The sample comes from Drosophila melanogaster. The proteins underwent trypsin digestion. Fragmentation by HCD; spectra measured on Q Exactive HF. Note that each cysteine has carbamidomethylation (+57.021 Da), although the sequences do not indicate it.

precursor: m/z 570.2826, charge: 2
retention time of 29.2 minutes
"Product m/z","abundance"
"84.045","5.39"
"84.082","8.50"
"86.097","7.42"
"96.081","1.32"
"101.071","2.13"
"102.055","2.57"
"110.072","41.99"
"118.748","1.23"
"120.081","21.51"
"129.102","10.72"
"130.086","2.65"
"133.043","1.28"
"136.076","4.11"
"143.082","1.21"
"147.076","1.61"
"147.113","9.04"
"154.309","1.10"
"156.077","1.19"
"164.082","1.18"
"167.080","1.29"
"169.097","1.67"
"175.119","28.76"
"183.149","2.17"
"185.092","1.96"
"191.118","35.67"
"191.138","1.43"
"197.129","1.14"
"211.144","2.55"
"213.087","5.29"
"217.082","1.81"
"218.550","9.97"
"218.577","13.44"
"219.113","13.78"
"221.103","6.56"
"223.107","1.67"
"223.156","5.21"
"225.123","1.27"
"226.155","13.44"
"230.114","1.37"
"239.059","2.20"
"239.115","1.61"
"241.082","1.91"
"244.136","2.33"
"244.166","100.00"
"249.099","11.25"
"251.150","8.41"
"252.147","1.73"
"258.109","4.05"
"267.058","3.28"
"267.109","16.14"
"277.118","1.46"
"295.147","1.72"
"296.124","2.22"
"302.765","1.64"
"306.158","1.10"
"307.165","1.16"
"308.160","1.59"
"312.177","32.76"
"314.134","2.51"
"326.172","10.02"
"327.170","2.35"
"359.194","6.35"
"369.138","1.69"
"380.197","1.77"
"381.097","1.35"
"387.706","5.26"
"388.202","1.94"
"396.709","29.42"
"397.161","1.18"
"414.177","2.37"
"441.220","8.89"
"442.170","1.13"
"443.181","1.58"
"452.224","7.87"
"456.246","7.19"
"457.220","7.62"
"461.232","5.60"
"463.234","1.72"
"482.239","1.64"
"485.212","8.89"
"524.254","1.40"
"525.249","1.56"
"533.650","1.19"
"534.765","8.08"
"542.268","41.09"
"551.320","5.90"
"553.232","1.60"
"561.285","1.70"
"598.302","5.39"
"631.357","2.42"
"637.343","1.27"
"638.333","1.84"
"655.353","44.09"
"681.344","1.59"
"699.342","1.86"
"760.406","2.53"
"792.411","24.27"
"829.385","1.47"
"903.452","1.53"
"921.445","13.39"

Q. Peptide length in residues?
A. Number of residues: 9.

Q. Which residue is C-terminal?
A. Arginine, R.

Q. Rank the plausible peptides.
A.
1) AFEHLTEHR: high

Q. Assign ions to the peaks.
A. 84.045 E-18 immonium | 86.097 L/I immonium | 102.055 E immonium | 110.072 H immonium | 120.081 F immonium | 175.119 y1 | 191.118 a2 | 219.113 b2 | 223.156 internal HL-28 | 239.115 internal EH-28 | 249.099 internal EH-18 | 251.150 internal HL | 267.109 internal EH | 277.118 internal FE | 295.147 y2-17 | 312.177 y2 | 387.706 y6-18^2 | 396.709 y6^2 | 414.177 internal FEH | 441.220 y3 | 452.224 y7-18^2 | 457.220 a4 | 461.232 y7^2 | 485.212 b4 | 524.254 y4-18 | 534.765 y8^2 | 542.268 y4 | 598.302 b5 | 637.343 y5-18 | 655.353 y5 | 699.342 b6 | 792.411 y6 | 903.452 y7-18 | 921.445 y7